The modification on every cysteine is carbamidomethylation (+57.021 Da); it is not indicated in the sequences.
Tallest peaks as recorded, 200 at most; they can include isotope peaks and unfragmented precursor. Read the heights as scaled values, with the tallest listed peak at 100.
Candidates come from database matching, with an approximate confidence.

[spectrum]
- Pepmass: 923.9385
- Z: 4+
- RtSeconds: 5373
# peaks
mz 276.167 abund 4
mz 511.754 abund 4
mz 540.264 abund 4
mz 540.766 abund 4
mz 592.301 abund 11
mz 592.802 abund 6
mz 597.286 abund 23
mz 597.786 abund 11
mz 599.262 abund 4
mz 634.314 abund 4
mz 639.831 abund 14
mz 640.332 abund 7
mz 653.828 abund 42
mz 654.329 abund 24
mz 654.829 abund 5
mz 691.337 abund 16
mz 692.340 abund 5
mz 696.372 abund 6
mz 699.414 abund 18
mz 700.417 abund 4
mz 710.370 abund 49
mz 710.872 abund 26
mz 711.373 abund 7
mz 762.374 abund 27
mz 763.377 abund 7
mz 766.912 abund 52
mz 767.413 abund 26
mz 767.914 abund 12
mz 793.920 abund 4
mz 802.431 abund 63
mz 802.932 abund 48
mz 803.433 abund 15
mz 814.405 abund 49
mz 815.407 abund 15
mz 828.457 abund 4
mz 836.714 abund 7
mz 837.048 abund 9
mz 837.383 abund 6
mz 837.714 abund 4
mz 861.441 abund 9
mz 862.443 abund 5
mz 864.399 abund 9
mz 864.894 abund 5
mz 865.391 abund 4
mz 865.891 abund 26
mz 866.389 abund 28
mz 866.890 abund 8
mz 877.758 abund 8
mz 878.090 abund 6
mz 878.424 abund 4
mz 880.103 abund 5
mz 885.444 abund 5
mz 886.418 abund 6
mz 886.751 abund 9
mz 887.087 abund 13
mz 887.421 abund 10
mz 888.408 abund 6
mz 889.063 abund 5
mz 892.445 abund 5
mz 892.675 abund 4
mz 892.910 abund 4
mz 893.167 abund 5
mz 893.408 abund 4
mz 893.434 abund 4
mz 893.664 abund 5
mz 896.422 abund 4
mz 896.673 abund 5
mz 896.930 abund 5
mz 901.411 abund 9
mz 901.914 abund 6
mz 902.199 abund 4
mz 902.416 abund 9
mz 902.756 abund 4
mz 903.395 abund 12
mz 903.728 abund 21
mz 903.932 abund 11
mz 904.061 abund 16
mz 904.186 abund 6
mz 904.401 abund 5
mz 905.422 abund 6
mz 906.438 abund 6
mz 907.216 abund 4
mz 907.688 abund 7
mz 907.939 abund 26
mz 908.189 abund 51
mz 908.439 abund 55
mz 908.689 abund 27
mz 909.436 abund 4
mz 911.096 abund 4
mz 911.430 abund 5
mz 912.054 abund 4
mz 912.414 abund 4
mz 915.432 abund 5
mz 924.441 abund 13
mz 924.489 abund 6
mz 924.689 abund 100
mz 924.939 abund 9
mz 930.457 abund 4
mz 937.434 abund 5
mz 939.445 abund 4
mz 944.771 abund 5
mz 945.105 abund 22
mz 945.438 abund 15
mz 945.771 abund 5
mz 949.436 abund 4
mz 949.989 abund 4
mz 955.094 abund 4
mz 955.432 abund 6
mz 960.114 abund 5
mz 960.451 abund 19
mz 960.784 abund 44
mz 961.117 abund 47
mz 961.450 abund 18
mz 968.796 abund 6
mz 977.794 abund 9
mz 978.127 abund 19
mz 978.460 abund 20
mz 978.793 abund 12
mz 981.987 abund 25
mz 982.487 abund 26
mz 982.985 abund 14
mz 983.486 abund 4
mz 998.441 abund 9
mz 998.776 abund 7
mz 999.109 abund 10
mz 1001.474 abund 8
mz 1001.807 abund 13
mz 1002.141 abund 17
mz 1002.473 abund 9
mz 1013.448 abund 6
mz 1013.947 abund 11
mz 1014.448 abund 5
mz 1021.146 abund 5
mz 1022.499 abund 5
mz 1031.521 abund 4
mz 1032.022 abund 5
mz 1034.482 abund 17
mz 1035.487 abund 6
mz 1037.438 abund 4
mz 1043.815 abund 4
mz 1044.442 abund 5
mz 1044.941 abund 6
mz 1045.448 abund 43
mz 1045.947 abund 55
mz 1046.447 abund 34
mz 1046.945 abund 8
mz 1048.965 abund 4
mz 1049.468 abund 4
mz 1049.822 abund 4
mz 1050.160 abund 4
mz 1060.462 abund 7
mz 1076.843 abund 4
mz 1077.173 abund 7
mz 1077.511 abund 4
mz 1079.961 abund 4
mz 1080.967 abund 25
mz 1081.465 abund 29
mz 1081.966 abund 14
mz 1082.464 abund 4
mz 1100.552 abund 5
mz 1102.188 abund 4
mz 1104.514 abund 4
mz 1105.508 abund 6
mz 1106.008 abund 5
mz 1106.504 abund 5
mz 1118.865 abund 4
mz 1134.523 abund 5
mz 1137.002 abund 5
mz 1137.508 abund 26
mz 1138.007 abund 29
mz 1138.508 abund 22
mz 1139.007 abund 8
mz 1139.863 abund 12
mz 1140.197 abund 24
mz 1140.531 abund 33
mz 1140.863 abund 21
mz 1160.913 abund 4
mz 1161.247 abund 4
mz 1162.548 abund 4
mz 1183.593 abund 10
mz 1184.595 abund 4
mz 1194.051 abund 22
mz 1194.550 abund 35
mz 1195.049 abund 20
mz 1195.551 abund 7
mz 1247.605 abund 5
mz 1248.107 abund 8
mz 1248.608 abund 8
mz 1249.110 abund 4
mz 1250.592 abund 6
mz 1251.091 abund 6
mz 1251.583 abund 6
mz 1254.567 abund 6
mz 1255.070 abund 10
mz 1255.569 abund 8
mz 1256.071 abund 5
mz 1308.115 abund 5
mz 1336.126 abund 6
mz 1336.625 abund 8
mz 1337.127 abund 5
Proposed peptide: SEINRVDAHGNILLAPM(+15.99)DVHNEM(+15.99)NEVAGSVGDTR (99%)
Theoretical neutral mass: 3691.7319 Da; Precursor mass error: -1.9 ppm; Bond coverage: 16 of 33; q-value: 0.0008; Organism: Mus musculus; Measured neutral mass: 3691.725 Da; Order not fixed by the main ion series: S1-D7, P16-D18, H20-E25, S29-D32, T33-R34
Marked peaks: 802.431 b15²⁺ | 908.439 precursor-CH4SO⁴⁺ iso2 | 1045.947 y19²⁺ iso1 | 766.912 b14²⁺ | 908.189 precursor-CH4SO⁴⁺ iso1 | 814.405 b7 | 710.370 b13²⁺ | 802.932 b15²⁺ iso1 | 961.117 y27³⁺ iso2 | 960.784 y27³⁺ iso1 | 1045.448 y19²⁺ | 653.828 b12²⁺ | 1194.550 y22²⁺ iso1 | 1046.447 y19²⁺ iso2 | 1140.531 b32³⁺ iso2 | 1081.465 y20²⁺ iso1 | 1138.007 y21²⁺ iso1 | 866.389 y16²⁺ iso1 | 762.374 y8 | 908.689 precursor-CH4SO⁴⁺ iso3 | 865.891 y16²⁺ | 710.872 b13²⁺ iso1 | 1137.508 y21²⁺ | 907.939 precursor-CH4SO⁴⁺ | 767.413 b14²⁺ iso1 | 982.487 b18²⁺ iso1 | 981.987 b18²⁺ | 1080.967 y20²⁺ | 654.329 b12²⁺ iso1 | 1140.197 b32³⁺ iso1 | 597.286 b11²⁺ | 1138.508 y21²⁺ iso2 | 1194.051 y22²⁺ | 1140.863 b32³⁺ iso3 | 1195.049 y22²⁺ iso2 | 978.460 b26³⁺ iso2 | 960.451 y27³⁺ | 978.127 b26³⁺ iso1 | 961.450 y27³⁺ iso3 | 1002.141 b27³⁺ iso2 | 691.337 y7 | 815.407 b7 iso1 | 803.433 b15²⁺ iso2 | 982.985 b18²⁺ iso2 | 1081.966 y20²⁺ iso2 | 1001.807 b27³⁺ iso1 | 1139.863 b32³⁺ | 767.914 b14²⁺ iso2 | 978.793 b26³⁺ iso3 | 597.786 b11²⁺ iso1 | 1013.947 y19-CH4SO²⁺ iso1 | 861.441 y9 | 1002.473 b27³⁺ iso3 | 977.794 b26³⁺ | 866.890 y16²⁺ iso2 | 1001.474 b27³⁺ | 1336.625 y25²⁺ iso1 | 1046.945 y19²⁺ iso3 | 1139.007 y21²⁺ iso3 | 1195.551 y22²⁺ iso3 | 763.377 y8 iso1 | 711.373 b13²⁺ iso2 | 1013.448 y19-CH4SO²⁺ | 1250.592 y23²⁺ | 1251.583 y23²⁺ iso2 | 1336.126 y25²⁺ | 1251.091 y23²⁺ iso1 | 1105.508 y21-CH4SO²⁺ | 1106.504 y21-CH4SO²⁺ iso2 | 654.829 b12²⁺ iso2 | 944.771 b25³⁺ | 1022.499 b9 | 1337.127 y25²⁺ iso2 | 862.443 y9 iso1 | 1014.448 y19-CH4SO²⁺ iso2 | 1032.022 b19²⁺ iso1 | 692.340 y7 iso1 | 1106.008 y21-CH4SO²⁺ iso1 | 885.444 b8 | 1048.965 y20-CH4SO²⁺ | 793.920 b15-NH3²⁺ | 1082.464 y20²⁺ iso3 | 511.754 b9²⁺ | 1031.521 b19²⁺ | 540.264 b10²⁺ | 1049.468 y20-CH4SO²⁺ iso1 | 634.314 y6 | 276.167 y2 | 540.766 b10²⁺ iso1 | 983.486 b18²⁺ iso3

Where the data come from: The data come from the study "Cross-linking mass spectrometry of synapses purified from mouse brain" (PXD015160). Sampled organism(s): Mus musculus. Sample conditions: material: hippocampal synaptosomes; treatment: DSSO cross-linking. Proteins were subjected to digestion with trypsin. Recorded with CID fragmentation (instrument: LTQ Orbitrap).